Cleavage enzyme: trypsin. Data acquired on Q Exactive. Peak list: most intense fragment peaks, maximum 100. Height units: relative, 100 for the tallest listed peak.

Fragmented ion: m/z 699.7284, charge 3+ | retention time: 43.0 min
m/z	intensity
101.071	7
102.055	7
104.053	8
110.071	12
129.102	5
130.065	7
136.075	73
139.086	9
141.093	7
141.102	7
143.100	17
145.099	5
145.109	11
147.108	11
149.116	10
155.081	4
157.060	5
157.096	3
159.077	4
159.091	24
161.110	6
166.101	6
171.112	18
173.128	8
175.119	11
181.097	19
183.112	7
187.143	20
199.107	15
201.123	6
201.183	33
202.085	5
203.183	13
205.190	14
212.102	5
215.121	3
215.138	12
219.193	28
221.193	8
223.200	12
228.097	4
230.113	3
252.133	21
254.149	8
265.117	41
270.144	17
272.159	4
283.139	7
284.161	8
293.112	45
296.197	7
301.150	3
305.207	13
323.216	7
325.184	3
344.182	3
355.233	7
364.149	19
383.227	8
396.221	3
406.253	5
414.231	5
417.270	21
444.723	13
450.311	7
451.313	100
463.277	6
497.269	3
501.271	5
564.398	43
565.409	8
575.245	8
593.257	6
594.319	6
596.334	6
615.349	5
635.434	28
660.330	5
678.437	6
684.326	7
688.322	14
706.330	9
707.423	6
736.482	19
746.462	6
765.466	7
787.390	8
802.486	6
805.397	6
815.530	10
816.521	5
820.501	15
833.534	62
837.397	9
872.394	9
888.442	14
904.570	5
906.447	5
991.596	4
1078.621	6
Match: YEAAGTLVTLSSAPTAIK(+304.21)
Estimated confidence: 99%
Mods: an iTRAQ 8-plex tag on K18
Chemical formula: C87[13C]7H157N22[15N]O30
Precursor error: -1.8 ppm
Fragment annotation: 102.055 (Imm-E); 136.075 (Imm-Y); 159.077 (int. GT); 171.112 (int. PT-CO); 173.128 (int. VT-CO); 181.097 (int. PT-H2O); 183.112 (int. VT-H2O); 187.143 (int. TL-CO); 199.107 (int. PT); 201.123 (int. VT); 212.102 (int. AGT-H2O); 215.138 (int. TL); 230.113 (int. AGT); 252.133 (int. APT-H2O); 254.149 (int. GTL-H2O); 265.117 (a2+); 270.144 (int. APT); 272.159 (int. GTL); 293.112 (b2+); 301.150 (int. AAGT); 364.149 (b3+); 383.227 (int. PTAI); 417.270 (y5++); 451.313 (y1+); 564.398 (y2+); 575.245 (b6-H2O+); 593.257 (b6+); 635.434 (y3+); 688.322 (b7-H2O+); 706.330 (b7+); 736.482 (y4+); 787.390 (b8-H2O+); 805.397 (b8+); 815.530 (y5-H2O+); 833.534 (y5+); 888.442 (b9-H2O+); 904.570 (y6+); 906.447 (b9+); 991.596 (y7+); 1078.621 (y8+)